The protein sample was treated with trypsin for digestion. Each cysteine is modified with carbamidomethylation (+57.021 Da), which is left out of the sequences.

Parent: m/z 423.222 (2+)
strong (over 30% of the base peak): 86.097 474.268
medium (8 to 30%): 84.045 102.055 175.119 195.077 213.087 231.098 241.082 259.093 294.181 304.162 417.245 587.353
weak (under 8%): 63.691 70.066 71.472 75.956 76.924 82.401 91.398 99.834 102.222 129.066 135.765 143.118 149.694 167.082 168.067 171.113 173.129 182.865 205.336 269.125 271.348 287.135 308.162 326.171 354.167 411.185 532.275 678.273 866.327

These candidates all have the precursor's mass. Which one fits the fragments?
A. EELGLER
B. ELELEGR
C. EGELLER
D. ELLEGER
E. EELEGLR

A fits best.

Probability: 99%
Ions assigned:
84.045	immonium E-H2O
86.097	immonium L/I
102.055	a1
143.118	internal-LG-CO
171.113	internal-LG
175.119	y1
231.098	a2
241.082	b2-H2O
259.093	b2
287.135	y2-NH3
294.181	y5²⁺
304.162	y2
354.167	b3-H2O
411.185	b4-H2O
417.245	y3
474.268	y4
587.353	y5